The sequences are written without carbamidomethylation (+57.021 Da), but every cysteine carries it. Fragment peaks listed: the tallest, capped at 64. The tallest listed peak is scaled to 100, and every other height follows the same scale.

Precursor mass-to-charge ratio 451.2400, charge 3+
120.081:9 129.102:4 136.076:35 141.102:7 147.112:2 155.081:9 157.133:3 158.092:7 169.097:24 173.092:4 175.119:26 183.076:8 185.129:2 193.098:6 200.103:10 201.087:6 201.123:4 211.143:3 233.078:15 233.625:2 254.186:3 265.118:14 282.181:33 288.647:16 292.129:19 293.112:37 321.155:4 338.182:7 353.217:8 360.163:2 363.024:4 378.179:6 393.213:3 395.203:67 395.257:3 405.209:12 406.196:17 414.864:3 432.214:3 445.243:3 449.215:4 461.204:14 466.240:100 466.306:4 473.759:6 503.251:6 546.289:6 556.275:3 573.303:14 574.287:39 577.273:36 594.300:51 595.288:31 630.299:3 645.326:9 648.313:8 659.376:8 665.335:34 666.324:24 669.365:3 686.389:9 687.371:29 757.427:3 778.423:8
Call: YQ(+0.98)IPALAQAGYR
Confidence: probable
Lower-ranked matches: none found
Modifications: deamidation on Q2
Matched intensity: 74%
Bonds covered: 10 of 11
Protein: Bifunctional epoxide hydrolase 2 (EPHX2, P34913)
Position in protein: 276-287
Order taken from the database: Y1-Q2
Peak labels: 466.24 y4, 395.20 y3, 594.30 y5, 574.29 b5, 293.11 b2, 577.27 y5-NH3, 136.08 Y immonium, 665.34 y6, 282.18 internal IPA, 687.37 b6, 175.12 y1, 169.10 internal PA, 292.13 internal AGY, 406.20 b3, 265.12 a2, 200.10 internal AQ, 353.22 internal PALA, 648.31 y6-NH3, 778.42 y7, 659.38 a6, 338.18 y2, 141.10 internal PA-CO, 158.09 y1-NH3, 546.29 a5, 503.25 b4, 473.76 y9++, 378.18 y3-NH3, 449.22 y4-NH3, 321.16 y2-NH3, 556.28 b5-H2O, 211.14 internal IP, 669.37 b6-H2O, 157.13 internal AL-CO, 185.13 internal AL, 233.63 y4++

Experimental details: The sample originates from Homo sapiens. Protein digestion was performed with trypsin. Fragmented by HCD.